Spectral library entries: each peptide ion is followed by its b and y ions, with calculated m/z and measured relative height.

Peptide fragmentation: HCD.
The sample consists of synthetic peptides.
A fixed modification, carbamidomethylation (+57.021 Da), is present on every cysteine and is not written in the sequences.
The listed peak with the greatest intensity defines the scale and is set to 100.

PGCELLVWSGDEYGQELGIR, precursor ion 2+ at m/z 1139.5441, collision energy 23
> 769.391 100.00 "b7"
> 1509.697 71.00 "y13"
> 1323.618 49.00 "y12"
> 955.471 47.00 "b8"
> 670.323 46.00 "b6"
> 1236.585 35.01 "y11"
> 557.239 22.00 "b5"
> 772.431 20.00 "y7"
> 1608.765 20.00 "y14"
> 1042.503 18.01 "b9"
> 444.155 15.00 "b4"
> 1064.537 14.00 "y9"
> 175.119 13.00 "y1"
> 345.224 13.00 "y3"
> 935.495 11.00 "y8"
> 458.309 9.00 "y4"
> 587.351 9.00 "y5"
> 1099.524 9.00 "b10"
> 315.112 4.00 "b3"
> 715.410 3.00 "y6"
> 1091.018 3.00 "y19(2+)"
> 1179.564 3.00 "y10"
> 1214.551 3.00 "b11"

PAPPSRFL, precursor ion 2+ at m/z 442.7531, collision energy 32
> 619.356 100.00 "y5"
> 358.708 81.01 "y6(2+)"
> 716.409 64.99 "y6"
> 169.097 21.00 "b2"
> 310.182 18.99 "y5(2+)"
> 787.446 13.00 "y7"
> 522.303 8.00 "y4"
> 132.102 2.00 "y1"

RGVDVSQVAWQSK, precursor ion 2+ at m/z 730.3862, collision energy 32
> 912.490 100.00 "b9"
> 234.145 43.99 "y2"
> 1098.569 43.99 "b10"
> 428.225 36.01 "b4"
> 742.384 36.01 "b7"
> 841.453 36.01 "b8"
> 1226.628 32.01 "b11"
> 548.283 24.00 "y4"
> 362.203 20.00 "y3"
> 619.320 20.00 "y5"
> 147.113 16.00 "y1"
> 421.230 16.00 "b8(2+)"
> 1032.547 12.00 "y9"
> 456.749 8.00 "b9(2+)"
> 527.294 8.00 "b5"
> 549.788 8.00 "b10(2+)"
> 614.326 8.00 "b6"
> 1313.660 8.00 "b12"
> 718.388 4.00 "y6"

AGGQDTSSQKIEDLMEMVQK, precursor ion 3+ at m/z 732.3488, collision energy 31
> 941.450 100.00 "y16(2+)"
> 765.363 93.75 "y6"
> 186.087 87.50 "b3"
> 883.937 85.40 "y15(2+)"
> 1122.517 79.15 "y9"
> 833.413 75.00 "y14(2+)"
> 129.066 68.75 "b2"
> 634.323 68.75 "y5"
> 993.474 64.60 "y8"
> 147.113 60.40 "y1"
> 275.171 56.25 "y2"
> 505.280 50.00 "y4"
> 1235.601 50.00 "y10"
> 878.447 45.83 "y7"
> 374.240 35.42 "y3"
> 789.897 35.42 "y13(2+)"
> 314.146 33.33 "b4"
> 429.173 14.59 "b5"
> 659.299 12.50 "b13(2+)"
> 1062.501 12.50 "y19(2+)"
> 1363.696 12.50 "y11"

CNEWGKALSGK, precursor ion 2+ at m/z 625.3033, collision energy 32
> 660.404 100.00 "y7"
> 404.123 98.00 "b3"
> 275.081 89.01 "b2"
> 291.166 81.01 "y3"
> 846.483 77.00 "y8"
> 475.287 49.00 "y5"
> 204.134 43.99 "y2"
> 975.526 38.99 "y9"
> 404.250 31.01 "y4"
> 147.113 26.00 "y1"
> 545.288 16.00 "y10(2+)"
> 603.382 16.00 "y6"
> 590.203 13.00 "b4"
> 959.440 11.00 "b8"
> 647.224 10.00 "b5"
> 1089.569 10.00 "y10"
> 423.745 7.00 "y8(2+)"
> 488.267 5.00 "y9(2+)"
> 1046.472 5.00 "b9"
> 1103.494 4.00 "b10"
> 775.319 3.00 "b6"
> 330.706 2.00 "y7(2+)"
> 523.740 2.00 "b9(2+)"

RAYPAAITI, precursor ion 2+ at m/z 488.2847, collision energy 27
> 743.420 100.00 "b7"
> 630.336 98.00 "b6"
> 233.150 81.98 "y2"
> 422.737 29.00 "b8(2+)"
> 844.468 20.00 "b8"
> 132.102 18.01 "y1"
> 559.299 17.00 "b5"
> 315.672 8.00 "b6(2+)"
> 391.209 4.00 "b3"
> 280.153 2.00 "b5(2+)"
> 372.214 2.00 "b7(2+)"
> 244.634 1.00 "b4(2+)"
> 346.234 1.00 "y3"
> 488.262 1.00 "b4"
> 488.308 1.00 "y5"

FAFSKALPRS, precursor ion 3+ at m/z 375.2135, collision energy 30
> 543.325 100.00 "y5"
> 359.204 56.01 "y3"
> 758.452 37.01 "y7"
> 472.288 32.01 "y4"
> 488.782 30.00 "y9(2+)"
> 379.730 29.00 "y7(2+)"
> 219.113 25.00 "b2"
> 453.264 24.00 "y8(2+)"
> 671.420 24.00 "y6"
> 336.214 21.00 "y6(2+)"
> 106.050 5.00 "y1"
> 652.345 3.00 "b6"
> 180.106 2.00 "y3(2+)"
> 262.151 2.00 "y2"
> 366.181 1.00 "b3"

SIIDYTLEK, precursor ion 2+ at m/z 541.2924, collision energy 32
> 881.461 100.00 "y7"
> 768.377 62.01 "y6"
> 201.123 43.99 "b2"
> 653.350 30.00 "y5"
> 389.239 16.00 "y3"
> 490.287 14.00 "y4"
> 276.155 9.00 "y2"
> 147.113 6.00 "y1"

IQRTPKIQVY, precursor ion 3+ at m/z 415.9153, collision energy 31
> 182.081 100.00 "y1"
> 483.298 34.01 "b8(2+)"
> 242.150 18.99 "b2"
> 419.269 14.00 "b7(2+)"
> 724.446 14.00 "b6"
> 499.299 13.00 "b4"
> 362.727 12.00 "b6(2+)"
> 532.832 11.00 "b9(2+)"
> 398.251 10.00 "b3"
> 281.150 7.00 "y2"
> 837.531 5.00 "b7"
> 250.153 4.00 "b4(2+)"
> 566.827 4.00 "y9(2+)"
> 298.679 2.00 "b5(2+)"
> 596.352 2.00 "b5"
> 965.589 1.00 "b8"

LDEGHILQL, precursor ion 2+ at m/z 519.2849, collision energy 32
> 665.325 100.00 "b6"
> 552.241 95.02 "b5"
> 778.409 54.00 "b7"
> 132.102 40.99 "y1"
> 229.118 37.01 "b2"
> 906.468 24.00 "b8"
> 924.479 18.01 "y8"
> 260.160 12.00 "y2"
> 809.452 10.00 "y7"
> 333.166 7.00 "b6(2+)"
> 453.738 4.00 "b8(2+)"
> 680.409 4.00 "y6"
> 389.708 3.00 "b7(2+)"
> 623.388 3.00 "y5"
> 276.624 2.00 "b5(2+)"
> 358.161 2.00 "b3"
> 373.245 2.00 "y3"

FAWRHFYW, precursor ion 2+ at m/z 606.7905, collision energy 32
> 698.352 100.00 "b5"
> 205.097 79.98 "y1"
> 845.421 66.02 "b6"
> 423.214 56.01 "b6(2+)"
> 368.160 50.98 "y2"
> 994.468 48.00 "y6"
> 504.746 39.99 "b7(2+)"
> 1008.484 35.01 "b7"
> 561.293 33.01 "b4"
> 349.680 28.00 "b5(2+)"
> 808.389 25.00 "y5"
> 1065.505 23.00 "y7"
> 219.113 11.00 "b2"

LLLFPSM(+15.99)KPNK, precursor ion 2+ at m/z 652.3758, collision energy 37
> 227.175 100.00 "b2"
> 817.424 38.99 "y7"
> 358.208 20.00 "y3"
> 409.215 20.00 "y7(2+)"
> 340.259 16.00 "b3"
> 261.156 9.00 "y2"
> 720.371 9.00 "y6"
> 964.492 8.00 "y8"
> 486.303 6.00 "y4"
> 147.113 5.00 "y1"
> 633.339 4.00 "y5"
> 1077.576 4.00 "y9"
> 482.750 3.00 "y8(2+)"

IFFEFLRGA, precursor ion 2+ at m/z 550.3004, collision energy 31
> 839.441 100.00 "y7"
> 261.160 32.01 "b2"
> 692.373 30.00 "y6"
> 563.330 24.00 "y5"
> 986.509 24.00 "y8"
> 416.262 7.00 "y4"
> 303.178 4.00 "y3"
> 408.228 3.00 "b3"
> 420.224 3.00 "y7(2+)"
> 493.758 1.00 "y8(2+)"
> 537.271 1.00 "b4"

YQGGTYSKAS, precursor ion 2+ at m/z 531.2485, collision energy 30
> 770.368 100.00 "y8"
> 292.129 60.01 "b2"
> 392.214 13.00 "y4"
> 305.182 9.00 "y3"
> 555.277 8.00 "y5"
> 177.087 7.00 "y2"
> 349.151 7.00 "b3"
> 449.717 6.00 "y9(2+)"
> 713.346 6.00 "y7"
> 106.050 4.00 "y1"
> 898.427 4.00 "y9"
> 656.325 3.00 "y6"